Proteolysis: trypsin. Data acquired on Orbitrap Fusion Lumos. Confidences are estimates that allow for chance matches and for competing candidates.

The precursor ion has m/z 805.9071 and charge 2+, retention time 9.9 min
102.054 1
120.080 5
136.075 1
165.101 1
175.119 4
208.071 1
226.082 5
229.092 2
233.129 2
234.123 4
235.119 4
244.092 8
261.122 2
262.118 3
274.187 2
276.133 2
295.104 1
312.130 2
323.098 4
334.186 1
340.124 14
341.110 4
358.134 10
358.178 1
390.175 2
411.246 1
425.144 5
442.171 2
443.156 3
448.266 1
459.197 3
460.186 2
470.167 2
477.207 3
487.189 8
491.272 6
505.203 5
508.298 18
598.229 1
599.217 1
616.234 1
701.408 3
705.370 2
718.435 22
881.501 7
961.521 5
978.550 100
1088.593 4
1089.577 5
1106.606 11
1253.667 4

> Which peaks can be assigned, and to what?
175.12: y1
274.19: y2
411.25: y3
508.30: y4
718.44: y6
881.50: y7
978.55: y8
1106.61: y9
1253.67: y10
244.09: b2
358.13: b3
505.20: b4
491.27: y4-NH3
701.41: y6-NH3
961.52: y8-NH3
1089.58: y9-NH3
226.08: b2-H2O
340.12: b3-H2O
341.11: b3-NH3
487.19: b4-H2O
616.23: b5-NH3
102.05: a1
477.21: a4
229.09: internal-NN
233.13: internal-PY-CO
234.12: internal-NF-CO
235.12: internal-PH
261.12: internal-PY
262.12: internal-NF
276.13: internal-FQ
334.19: internal-PHV
358.18: internal-PYP
390.18: internal-NFQ
705.37: internal-PYPLPH
120.08: F immonium
136.08: Y immonium

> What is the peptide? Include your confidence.
ENNFQPYPLPHVR, probability 0.99

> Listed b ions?
b2, b3 and b4.

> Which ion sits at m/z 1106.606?
mz=1106.606; ion=y9; description=the last 9 residues (QPYPLPHVR), charge 1+

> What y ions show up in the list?
y1, y2, y3, y4, y6, y7, y8, y9 and y10.

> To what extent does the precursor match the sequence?
The calculated m/z equals 805.9073; accordingly, the error equals -0.3 ppm.